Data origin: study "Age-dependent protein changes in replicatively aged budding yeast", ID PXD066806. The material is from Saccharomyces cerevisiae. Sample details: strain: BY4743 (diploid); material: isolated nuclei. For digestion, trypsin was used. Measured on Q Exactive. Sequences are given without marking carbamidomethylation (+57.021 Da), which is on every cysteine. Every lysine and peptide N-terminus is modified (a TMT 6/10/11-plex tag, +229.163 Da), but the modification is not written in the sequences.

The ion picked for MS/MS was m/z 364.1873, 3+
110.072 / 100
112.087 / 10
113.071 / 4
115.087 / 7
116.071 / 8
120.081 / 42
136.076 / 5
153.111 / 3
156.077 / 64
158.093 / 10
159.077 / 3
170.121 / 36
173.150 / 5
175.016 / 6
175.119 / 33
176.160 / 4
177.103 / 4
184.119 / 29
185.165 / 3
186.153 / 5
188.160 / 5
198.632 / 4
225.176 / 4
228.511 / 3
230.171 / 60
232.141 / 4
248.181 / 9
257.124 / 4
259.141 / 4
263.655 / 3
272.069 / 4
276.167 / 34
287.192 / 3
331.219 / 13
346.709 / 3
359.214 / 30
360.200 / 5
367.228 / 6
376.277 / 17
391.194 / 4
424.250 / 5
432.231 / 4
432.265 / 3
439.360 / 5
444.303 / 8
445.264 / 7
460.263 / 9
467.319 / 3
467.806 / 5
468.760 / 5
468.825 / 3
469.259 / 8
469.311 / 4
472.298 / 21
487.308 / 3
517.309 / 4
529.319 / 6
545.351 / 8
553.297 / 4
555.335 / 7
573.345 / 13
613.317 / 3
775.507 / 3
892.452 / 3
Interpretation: HGEFDTR 0.98
Modifications: only the fixed ones
Chemical formula: C44[13C]4H72N13[15N]O15
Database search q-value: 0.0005
Organism: Saccharomyces cerevisiae
Observed mass: 1089.540 Da
Fragment matches:
110.072 → imm(H)
112.087 → imm(R-NH3)
120.081 → imm(F)
158.093 → y1-NH3
175.119 → y1
184.119 → b1++
230.171 → cleaved tag
259.141 → y2-NH3
276.167 → y2
367.228 → b1
391.194 → y3
424.250 → b2
553.297 → b3